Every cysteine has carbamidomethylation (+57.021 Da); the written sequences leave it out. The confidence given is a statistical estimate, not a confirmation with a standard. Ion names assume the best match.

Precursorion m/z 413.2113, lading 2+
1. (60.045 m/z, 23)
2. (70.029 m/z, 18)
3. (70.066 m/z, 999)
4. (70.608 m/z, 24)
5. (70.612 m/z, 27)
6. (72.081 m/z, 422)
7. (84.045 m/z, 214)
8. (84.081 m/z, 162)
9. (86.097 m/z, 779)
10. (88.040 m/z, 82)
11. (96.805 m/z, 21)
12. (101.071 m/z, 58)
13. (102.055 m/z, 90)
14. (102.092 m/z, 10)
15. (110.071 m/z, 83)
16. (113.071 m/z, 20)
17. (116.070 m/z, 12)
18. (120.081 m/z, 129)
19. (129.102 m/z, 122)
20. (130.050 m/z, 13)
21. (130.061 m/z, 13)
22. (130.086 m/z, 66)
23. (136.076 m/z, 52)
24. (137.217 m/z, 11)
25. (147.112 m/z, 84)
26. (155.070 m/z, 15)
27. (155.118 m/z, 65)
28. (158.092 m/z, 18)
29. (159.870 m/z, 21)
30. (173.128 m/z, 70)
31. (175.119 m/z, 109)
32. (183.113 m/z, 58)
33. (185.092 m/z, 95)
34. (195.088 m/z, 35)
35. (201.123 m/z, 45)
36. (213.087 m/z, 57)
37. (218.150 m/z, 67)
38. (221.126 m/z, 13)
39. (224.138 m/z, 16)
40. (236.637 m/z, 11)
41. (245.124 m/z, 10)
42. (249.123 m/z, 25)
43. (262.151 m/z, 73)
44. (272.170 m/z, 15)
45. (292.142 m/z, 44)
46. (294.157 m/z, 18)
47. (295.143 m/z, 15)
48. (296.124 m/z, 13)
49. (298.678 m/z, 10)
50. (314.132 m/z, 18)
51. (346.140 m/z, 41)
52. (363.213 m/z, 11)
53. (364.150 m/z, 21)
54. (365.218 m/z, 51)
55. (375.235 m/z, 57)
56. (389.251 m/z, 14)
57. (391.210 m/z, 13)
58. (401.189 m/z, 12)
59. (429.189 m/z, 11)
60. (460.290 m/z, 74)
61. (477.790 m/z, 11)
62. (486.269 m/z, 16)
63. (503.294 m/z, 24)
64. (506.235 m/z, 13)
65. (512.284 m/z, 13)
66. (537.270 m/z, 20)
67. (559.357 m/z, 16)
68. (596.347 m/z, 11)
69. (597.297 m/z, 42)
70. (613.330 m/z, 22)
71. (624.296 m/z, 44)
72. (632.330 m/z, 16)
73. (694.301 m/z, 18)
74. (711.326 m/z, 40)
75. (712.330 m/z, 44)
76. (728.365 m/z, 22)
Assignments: 147.112: y1 +K | 218.150: y2 +A | 365.218: y3 +F | 512.284: y4 +F | 613.330: y5 +T | 728.365: y6 +D | 213.087: b2 +PD | 314.132: b3 +T | 129.102: y1-H2O | 130.086: y1-NH3 | 201.123: y2-NH3 | 711.326: y6-NH3 | 296.124: b3-H2O | 185.092: a2 | 346.140: int DTF-H2O | 364.150: int DTF | 70.066: imm(P) | 84.081: imm(K-NH3) | 88.040: imm(D) | 120.081: imm(F)
Sequence: PDTFFAK, probability 90%
Modified residues: none
Molecular formula: C40H56N8O11
Error: +1.4 ppm
Bonds covered: 6 of 6
Taxon: Homo sapiens

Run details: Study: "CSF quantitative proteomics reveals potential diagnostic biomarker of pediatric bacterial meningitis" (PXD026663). Biological source: Homo sapiens. Recorded for this sample: material: cerebrospinal fluid. The protease here was trypsin. The data come from Q Exactive. Fragment peaks have been charge-reduced to 1+ wherever their charge could be determined.